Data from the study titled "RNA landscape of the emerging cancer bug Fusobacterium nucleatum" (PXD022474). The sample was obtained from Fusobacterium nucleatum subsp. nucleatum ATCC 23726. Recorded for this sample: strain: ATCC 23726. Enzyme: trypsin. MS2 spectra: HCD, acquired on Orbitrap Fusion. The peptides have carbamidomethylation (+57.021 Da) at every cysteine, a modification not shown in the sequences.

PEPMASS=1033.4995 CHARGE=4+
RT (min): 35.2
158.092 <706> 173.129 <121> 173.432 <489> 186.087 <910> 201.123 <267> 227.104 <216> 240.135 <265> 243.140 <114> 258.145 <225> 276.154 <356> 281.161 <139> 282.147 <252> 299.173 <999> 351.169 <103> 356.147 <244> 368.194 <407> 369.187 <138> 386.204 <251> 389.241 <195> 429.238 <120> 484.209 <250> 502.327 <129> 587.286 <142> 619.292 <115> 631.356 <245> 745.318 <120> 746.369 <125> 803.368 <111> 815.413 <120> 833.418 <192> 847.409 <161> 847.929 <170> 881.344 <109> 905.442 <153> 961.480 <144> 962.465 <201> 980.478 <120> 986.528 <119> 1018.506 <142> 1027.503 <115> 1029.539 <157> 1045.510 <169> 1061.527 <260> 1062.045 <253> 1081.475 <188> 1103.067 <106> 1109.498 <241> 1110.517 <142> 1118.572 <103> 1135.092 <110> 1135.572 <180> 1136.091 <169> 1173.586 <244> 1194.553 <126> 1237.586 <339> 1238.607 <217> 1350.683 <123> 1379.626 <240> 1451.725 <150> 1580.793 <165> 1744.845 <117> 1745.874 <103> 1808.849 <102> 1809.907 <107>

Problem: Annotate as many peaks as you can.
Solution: 158.092: a2, 173.129: int(LS-CO), 186.087: b2, 201.123: int(LS), 227.104: int(PE), 258.145: y2-H2O, 276.154: y2, 281.161: b3-H2O, 282.147: b3-NH3, 299.173: b3, 356.147: int(PEE), 368.194: b4-H2O, 386.204: b4, 389.241: y3, 429.238: int(LSLD), 502.327: y4, 619.292: y10 2+, 631.356: y5, 803.368: b14 2+, 815.413: y7-H2O, 833.418: y7, 961.480: y16 2+, 962.465: y8-H2O, 980.478: y8, 1045.510: y9-CH4SO, 1061.527: y18 2+, 1109.498: y9, 1135.092: y19 2+, 1237.586: y10, 1350.683: y11, 1379.626: b12, 1451.725: y12, 1580.793: y13, 1808.849: y15

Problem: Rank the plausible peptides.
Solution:
  NALSLDDFNKM[+15.9949]NPEEQFSLIDIETIKEM[+15.9949]SDELIEK 99%